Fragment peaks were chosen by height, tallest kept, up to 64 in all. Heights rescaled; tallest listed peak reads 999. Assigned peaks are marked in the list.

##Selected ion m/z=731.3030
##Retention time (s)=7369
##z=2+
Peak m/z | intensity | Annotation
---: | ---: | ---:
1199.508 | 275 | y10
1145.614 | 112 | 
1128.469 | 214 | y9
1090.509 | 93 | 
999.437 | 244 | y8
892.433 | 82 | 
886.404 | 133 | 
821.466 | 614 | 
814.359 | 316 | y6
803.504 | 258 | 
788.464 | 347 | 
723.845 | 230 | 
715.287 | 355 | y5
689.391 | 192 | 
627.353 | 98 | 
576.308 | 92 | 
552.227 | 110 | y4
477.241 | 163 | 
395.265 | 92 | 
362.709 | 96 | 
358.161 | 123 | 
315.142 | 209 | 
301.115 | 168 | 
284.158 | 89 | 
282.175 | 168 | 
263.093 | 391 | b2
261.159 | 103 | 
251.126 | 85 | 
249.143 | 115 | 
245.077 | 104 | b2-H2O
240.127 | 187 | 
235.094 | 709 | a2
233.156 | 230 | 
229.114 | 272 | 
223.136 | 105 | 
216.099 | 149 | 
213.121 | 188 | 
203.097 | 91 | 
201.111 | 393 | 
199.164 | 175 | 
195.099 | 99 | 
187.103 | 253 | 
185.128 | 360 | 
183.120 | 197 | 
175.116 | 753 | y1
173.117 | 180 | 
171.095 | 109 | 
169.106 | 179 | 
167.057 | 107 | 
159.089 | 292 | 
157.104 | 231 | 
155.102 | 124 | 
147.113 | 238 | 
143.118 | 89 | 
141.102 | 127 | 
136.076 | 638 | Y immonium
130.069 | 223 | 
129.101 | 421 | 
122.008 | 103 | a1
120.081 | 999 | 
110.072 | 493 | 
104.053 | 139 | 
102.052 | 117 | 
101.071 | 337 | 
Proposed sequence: C[Methylthio]LAENAVYLC[Methylthio]DR
Conf.: confident, 99%
Explained intensity: 28%
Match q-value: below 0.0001
Order taken from the database: C1-L2, N5-A6, L9-D11

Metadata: This sample is of Gallus gallus origin. The sample: strain: specific-pathogen-free White Leghorn; material: spleen; time: 4 days post-infection. Proteins were subjected to digestion with trypsin. The experiment used Q Exactive as its mass spectrometer.